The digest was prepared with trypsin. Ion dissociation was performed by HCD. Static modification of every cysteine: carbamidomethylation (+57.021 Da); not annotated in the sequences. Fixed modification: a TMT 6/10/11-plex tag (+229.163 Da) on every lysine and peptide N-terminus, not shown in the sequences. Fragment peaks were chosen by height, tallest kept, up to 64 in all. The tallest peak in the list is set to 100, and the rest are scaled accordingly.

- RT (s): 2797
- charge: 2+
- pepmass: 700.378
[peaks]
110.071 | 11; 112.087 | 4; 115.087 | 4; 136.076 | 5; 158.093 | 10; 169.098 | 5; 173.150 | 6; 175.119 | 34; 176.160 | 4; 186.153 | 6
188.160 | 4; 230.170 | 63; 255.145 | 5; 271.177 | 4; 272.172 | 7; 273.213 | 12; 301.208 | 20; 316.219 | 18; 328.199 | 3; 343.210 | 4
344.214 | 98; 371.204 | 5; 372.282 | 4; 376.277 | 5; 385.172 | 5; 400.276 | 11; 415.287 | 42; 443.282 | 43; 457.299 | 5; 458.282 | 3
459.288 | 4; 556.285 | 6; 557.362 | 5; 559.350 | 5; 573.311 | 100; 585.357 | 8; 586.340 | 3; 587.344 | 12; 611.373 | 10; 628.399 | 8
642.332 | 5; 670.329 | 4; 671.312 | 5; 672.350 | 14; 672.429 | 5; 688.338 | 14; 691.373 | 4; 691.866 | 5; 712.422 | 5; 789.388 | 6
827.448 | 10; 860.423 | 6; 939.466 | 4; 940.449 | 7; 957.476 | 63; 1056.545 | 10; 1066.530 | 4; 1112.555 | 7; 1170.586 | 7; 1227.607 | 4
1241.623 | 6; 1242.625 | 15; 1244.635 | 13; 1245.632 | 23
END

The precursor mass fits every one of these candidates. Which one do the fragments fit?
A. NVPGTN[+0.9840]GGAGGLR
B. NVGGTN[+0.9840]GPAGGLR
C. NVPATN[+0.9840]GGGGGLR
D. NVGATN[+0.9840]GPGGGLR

Candidate C. b and y ions matched: 7 for A, 6 for B, 13 for C and 6 for D.

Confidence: confident
Assignments: 112.09 Imm-R-NH3; 158.09 y1-NH3; 169.10 int. PA; 175.12 y1; 230.17 whole tag; 271.18 y2-NH3; 316.22 a1; 328.20 y3-NH3; 344.21 b1; 385.17 int. PATN[+0.9840]; 415.29 a2; 443.28 b2; 556.29 y7-NH3; 573.31 y7; 611.37 b4; 671.31 y8-NH3; 688.34 y8; 691.37 prec-H2O²⁺; 691.87 prec-NH3²⁺; 712.42 b5; 789.39 y9; 827.45 b6; 860.42 y10; 939.47 y11-H2O; 940.45 y11-NH3; 957.48 y11; 1056.55 y12; 1112.56 b11